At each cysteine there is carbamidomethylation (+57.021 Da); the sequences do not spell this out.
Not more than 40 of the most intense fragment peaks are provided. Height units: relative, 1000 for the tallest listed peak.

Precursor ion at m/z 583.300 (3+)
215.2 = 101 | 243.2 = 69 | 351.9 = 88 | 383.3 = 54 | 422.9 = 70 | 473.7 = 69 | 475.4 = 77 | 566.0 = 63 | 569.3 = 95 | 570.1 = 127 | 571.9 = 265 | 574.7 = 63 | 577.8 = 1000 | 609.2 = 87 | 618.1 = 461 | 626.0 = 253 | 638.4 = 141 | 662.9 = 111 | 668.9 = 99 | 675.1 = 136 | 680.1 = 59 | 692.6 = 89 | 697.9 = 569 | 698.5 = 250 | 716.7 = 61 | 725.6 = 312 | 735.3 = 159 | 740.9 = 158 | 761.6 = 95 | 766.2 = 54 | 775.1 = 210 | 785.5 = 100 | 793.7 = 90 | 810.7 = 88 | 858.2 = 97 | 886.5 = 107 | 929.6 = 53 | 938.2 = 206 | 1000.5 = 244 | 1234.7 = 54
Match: QAVTNPHNTFYATKR, secure, 99%
Chemical formula: C77H118N24O23
Calculated mass: 1746.8802 Da
Cleavages seen: 11 of 14
Protein match: Stress-70 protein, mitochondrial (HSPA9, A0A6J0TP95)
Location: 102-116
Measured neutral mass: 1746.878 Da
Stretches of unproven order: A12-R15
Fragment ions:
383.3	b4-NH3
422.9	b8-H2O++
475.4	y4
569.3	y9++
618.1	y10++
638.4	y5
675.1	y11++
725.6	y12++
766.2	y13-H2O++
775.1	y13++
785.5	y6
810.7	y14++
886.5	y7
1000.5	y8
1234.7	y10

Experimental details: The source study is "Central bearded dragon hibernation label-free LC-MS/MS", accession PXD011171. Sample source (organism): Pogona vitticeps. The protein sample was treated with trypsin for digestion. The experiment used Orbitrap Fusion Lumos as its mass spectrometer. Fragment masses are of low resolution, good to about 0.5 m/z.